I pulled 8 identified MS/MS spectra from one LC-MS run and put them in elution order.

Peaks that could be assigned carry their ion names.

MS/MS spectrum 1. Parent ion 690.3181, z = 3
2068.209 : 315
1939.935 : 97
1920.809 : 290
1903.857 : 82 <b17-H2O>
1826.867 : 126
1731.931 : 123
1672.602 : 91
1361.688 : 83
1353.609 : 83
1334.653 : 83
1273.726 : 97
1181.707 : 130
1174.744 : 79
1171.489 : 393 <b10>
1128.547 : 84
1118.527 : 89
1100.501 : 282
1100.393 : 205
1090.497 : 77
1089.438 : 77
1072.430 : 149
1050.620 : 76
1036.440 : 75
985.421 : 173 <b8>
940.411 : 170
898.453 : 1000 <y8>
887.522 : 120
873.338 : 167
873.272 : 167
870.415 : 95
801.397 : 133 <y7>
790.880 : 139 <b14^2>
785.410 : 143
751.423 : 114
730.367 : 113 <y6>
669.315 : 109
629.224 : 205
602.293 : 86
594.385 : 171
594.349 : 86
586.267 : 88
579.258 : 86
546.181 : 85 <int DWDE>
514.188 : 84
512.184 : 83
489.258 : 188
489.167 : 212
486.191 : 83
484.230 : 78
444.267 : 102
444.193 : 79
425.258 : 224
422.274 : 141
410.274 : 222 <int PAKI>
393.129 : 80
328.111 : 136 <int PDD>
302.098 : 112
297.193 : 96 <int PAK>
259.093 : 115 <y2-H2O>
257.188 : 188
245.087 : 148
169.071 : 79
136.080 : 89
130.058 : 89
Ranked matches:
- VKPDDWDEDAPAKIPDEE (prob. 0.90)
Protein match: Calnexin (CANX, P27824)

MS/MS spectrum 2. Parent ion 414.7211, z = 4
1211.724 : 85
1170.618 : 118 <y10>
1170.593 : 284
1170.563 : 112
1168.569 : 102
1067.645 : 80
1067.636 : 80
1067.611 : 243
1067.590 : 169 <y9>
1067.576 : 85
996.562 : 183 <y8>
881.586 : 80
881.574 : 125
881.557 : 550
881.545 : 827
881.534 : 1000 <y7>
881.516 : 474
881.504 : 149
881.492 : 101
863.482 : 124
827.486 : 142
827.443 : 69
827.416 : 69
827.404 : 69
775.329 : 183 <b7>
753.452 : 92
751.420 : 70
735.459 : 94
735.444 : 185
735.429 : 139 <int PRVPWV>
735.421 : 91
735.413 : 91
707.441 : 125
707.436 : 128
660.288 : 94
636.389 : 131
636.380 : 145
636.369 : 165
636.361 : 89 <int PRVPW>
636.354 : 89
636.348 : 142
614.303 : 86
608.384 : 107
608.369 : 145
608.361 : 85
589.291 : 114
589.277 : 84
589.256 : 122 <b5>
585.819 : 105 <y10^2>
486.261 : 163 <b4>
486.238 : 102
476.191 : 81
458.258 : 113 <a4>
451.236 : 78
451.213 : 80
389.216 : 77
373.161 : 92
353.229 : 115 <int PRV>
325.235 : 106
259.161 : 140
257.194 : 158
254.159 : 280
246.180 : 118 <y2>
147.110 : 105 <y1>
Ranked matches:
- DKEICADPRVPWVK (prob. 0.90)
Protein match: C-C motif chemokine 22 (CCL22, O00626)

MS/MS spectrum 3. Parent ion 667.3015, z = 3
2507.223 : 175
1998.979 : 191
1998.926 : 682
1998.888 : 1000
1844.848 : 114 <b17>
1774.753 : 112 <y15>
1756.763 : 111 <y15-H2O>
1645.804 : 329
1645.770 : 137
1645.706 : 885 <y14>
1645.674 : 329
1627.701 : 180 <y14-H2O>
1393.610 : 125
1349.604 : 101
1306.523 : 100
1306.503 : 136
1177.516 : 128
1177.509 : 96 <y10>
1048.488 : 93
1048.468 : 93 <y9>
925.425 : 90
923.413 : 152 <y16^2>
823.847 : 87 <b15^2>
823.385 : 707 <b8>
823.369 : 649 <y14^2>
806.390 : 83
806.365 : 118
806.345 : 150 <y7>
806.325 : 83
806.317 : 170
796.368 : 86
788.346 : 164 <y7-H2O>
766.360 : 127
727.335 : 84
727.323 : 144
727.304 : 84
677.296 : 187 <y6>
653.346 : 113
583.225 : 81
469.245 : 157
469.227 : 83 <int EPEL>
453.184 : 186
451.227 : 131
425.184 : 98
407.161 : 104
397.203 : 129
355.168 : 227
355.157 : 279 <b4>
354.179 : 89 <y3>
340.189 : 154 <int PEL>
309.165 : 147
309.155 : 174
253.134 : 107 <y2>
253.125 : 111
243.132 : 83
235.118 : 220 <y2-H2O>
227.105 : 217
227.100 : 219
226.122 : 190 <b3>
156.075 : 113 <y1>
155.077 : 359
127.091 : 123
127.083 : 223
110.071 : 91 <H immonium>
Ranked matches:
- GPAEPELEEELEADHTPH (prob. 0.99)
Protein match: Tumor necrosis factor receptor superfamily member 8 (TNFRSF8, P28908)

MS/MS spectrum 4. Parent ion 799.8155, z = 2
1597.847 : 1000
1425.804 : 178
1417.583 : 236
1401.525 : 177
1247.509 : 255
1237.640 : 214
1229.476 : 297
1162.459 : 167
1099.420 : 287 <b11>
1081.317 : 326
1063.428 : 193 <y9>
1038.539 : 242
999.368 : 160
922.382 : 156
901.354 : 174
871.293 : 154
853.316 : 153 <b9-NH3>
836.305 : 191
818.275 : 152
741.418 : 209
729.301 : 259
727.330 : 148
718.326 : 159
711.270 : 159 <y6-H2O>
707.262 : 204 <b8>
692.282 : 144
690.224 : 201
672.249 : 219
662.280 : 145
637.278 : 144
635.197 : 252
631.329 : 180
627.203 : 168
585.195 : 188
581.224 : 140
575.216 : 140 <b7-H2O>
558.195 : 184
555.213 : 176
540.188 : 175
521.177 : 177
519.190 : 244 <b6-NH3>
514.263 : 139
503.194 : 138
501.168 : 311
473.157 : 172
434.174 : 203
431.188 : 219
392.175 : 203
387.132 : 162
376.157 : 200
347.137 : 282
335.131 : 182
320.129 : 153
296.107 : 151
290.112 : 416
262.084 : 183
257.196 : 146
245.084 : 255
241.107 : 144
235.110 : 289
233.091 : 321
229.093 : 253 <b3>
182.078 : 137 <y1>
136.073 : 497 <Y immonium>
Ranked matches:
- GGNYGSGNYNDFGNY (prob. 0.90)
Protein match: Heterogeneous nuclear ribonucleoproteins A2/B1 (HNRNPA2B1, P22626)

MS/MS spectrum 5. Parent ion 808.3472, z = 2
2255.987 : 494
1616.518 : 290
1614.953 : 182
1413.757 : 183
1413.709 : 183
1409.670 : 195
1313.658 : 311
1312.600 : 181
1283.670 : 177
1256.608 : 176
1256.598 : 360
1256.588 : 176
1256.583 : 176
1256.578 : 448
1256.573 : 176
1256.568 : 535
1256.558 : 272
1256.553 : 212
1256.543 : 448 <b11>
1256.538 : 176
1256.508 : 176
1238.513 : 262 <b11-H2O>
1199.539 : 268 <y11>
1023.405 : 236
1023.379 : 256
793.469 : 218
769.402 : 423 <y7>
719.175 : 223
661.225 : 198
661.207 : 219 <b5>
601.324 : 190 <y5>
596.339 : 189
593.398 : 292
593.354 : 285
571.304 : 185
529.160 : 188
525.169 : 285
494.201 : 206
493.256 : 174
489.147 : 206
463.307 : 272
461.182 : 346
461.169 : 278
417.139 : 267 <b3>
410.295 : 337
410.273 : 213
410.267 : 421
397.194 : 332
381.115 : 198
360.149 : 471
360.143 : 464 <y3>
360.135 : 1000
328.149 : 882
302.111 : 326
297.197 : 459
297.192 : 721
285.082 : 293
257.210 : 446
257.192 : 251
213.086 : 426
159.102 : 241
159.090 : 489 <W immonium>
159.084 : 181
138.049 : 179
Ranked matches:
- DDWDEDAPAKIPDE (prob. 0.90)
Protein match: Calnexin (CANX, P27824)

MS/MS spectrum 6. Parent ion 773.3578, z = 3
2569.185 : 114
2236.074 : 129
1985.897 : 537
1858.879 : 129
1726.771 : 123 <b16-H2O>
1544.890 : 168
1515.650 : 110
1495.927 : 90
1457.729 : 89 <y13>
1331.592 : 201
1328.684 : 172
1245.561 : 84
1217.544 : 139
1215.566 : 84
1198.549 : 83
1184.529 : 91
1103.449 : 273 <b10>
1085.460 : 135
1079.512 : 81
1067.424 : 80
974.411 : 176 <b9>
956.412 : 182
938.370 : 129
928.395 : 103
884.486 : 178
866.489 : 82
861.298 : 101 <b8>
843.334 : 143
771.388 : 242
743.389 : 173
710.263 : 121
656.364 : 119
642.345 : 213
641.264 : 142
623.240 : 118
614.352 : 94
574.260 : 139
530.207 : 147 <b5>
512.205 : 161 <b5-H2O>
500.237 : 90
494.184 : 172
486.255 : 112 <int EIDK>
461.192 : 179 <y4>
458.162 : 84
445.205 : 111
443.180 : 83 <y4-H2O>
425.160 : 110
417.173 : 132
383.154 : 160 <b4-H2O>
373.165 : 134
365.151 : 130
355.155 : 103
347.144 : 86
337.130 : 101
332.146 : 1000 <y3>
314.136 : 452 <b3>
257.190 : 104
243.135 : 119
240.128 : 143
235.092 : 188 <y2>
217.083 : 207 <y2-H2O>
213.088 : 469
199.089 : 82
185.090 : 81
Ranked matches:
- EPSSEESDLEIDKEGVIEPDT (prob. 0.90)

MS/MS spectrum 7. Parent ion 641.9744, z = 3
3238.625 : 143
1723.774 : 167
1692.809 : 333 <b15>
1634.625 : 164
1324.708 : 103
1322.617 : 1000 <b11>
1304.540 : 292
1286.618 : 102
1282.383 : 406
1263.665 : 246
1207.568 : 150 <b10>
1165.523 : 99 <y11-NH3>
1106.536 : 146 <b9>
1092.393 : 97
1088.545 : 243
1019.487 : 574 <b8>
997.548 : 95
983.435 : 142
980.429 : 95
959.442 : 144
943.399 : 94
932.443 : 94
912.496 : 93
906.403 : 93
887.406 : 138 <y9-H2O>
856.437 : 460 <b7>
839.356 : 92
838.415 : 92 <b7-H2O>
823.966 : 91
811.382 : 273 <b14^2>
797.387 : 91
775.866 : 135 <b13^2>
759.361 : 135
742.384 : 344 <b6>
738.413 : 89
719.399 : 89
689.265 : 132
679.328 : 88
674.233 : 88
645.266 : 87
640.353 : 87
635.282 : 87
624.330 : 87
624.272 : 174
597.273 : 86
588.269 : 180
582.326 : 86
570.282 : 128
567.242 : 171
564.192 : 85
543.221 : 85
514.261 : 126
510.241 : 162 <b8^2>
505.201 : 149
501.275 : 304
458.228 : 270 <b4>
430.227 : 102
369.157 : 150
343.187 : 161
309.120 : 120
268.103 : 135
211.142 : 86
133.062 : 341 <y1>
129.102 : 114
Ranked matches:
- (ac)-SSQIRQNYSTDVEAAVN (prob. 0.99)
Protein match: Ferritin light chain (FTL, P02792)

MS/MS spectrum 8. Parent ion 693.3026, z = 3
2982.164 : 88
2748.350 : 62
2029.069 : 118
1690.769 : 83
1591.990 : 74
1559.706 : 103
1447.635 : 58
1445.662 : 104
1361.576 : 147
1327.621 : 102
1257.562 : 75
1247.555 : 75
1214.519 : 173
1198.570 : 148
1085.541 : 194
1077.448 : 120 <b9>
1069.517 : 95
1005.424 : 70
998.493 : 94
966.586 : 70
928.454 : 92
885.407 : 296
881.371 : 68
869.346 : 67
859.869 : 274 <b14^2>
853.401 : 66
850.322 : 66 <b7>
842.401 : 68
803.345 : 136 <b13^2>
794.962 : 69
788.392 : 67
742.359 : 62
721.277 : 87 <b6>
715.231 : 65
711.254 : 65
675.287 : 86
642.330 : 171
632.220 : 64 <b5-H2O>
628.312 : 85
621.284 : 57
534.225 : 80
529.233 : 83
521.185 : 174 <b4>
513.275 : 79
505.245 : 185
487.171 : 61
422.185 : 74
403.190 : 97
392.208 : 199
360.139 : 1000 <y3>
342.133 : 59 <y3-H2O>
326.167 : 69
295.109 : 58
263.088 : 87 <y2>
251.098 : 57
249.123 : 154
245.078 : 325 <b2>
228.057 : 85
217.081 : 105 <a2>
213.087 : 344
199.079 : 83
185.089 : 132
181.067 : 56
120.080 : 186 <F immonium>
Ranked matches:
- DEFEEAEQVREENLPDE (prob. 0.99)
Protein match: Golgi integral membrane protein 4 (GOLIM4, O00461)

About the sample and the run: The sample comes from Homo sapiens. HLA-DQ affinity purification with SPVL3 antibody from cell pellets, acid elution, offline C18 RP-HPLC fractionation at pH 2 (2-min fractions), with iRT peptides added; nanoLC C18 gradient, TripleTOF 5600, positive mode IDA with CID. Experimental condition: run type: fraction series; strain: IHW09023; material: HLA-homozygous B lymphoblastoid cells; medium: RPMI with 15% fetal bovine serum and sodium pyruvate; extract: HLA-DQ-bound peptides (SPVL3 antibody affinity eluate); fraction: RP-HPLC fraction 20. No protease step here; the peptides were measured undigested. What were the spectra measured on? TripleTOF 5600.